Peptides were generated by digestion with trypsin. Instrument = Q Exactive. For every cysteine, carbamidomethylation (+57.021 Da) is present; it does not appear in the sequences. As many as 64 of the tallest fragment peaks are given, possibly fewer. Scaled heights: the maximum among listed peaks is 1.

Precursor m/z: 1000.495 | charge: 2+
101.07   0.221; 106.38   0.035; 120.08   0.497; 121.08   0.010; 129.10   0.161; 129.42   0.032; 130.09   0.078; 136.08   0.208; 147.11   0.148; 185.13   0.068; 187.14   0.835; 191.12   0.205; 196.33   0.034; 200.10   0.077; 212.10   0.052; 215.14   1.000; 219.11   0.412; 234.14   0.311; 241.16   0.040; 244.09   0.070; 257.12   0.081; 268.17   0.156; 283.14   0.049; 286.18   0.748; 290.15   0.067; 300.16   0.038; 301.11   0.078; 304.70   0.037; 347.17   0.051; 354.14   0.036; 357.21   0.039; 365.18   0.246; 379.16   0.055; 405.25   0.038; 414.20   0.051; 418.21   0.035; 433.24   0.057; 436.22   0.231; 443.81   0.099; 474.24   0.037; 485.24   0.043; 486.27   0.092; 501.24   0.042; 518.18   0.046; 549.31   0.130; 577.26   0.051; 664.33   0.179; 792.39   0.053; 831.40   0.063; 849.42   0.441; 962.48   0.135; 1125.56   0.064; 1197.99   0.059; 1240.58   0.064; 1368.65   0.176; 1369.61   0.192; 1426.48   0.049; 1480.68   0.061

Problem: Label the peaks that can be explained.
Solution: 147.11: y1, 234.14: y2, 365.18: y3, 436.22: y4, 549.31: y5, 664.33: y6, 792.39: y7, 849.42: y8, 1125.56: y10, 1240.58: y11, 1368.65: y13, 215.14: b2, 286.18: b3, 433.24: b4, 129.10: y1-18, 130.09: y1-17, 347.17: y3-18, 418.21: y4-18, 831.40: y8-18, 268.17: b3-18, 486.27: b5-18, 187.14: a2, 405.25: a4, 185.13: int LA, 191.12: int AF-28, 200.10: int AQ, 219.11: int AF, 244.09: int QD, 257.12: int AQG, 290.15: int AFA, 300.16: int DLA, 301.11: int GQD, 414.20: int LGQD, 101.07: Imm-Q, 120.08: Imm-F, 136.08: Imm-Y, 121.08: Imm-F 13C

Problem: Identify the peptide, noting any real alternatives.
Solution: TLAFAQGADYLGQDLAMSK
Confidence: secure

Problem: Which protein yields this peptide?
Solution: glycerophosphodiester phosphodiesterase (glpQ, A0AAE6IW36, Treponema phagedenis), residues 47 to 65.